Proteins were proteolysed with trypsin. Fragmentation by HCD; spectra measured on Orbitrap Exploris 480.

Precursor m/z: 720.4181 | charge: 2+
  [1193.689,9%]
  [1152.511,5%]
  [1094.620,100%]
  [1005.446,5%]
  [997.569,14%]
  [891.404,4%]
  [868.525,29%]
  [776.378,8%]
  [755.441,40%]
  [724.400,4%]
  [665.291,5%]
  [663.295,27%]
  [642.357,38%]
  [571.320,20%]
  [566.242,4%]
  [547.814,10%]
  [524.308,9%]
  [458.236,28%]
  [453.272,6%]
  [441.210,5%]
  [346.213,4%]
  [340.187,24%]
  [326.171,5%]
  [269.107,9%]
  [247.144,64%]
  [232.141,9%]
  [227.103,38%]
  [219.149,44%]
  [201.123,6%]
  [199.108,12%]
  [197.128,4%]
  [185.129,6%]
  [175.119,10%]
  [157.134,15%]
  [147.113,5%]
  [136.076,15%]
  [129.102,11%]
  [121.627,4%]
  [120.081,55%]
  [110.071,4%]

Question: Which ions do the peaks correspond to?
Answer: 175.119 = y1; 232.141 = y2; 458.236 = y4; 571.320 = y5; 642.357 = y6; 755.441 = y7; 868.525 = y8; 997.569 = y9; 1094.620 = y10; 547.814 = y10^2+; 1193.689 = y11; 247.144 = b2; 346.213 = b3; 441.210 = y4-NH3; 219.149 = a2; 157.134 = int. LA-CO; 185.129 = int. LA; 197.128 = int. VP; 199.108 = int. PE-CO; 227.103 = int. PE; 326.171 = int. VPE; 340.187 = int. PEI; 453.272 = int. PEIL; 524.308 = int. PEILA; 120.081 = immonium F

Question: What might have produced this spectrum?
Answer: {"FVVPEILALPEGR": "99%"}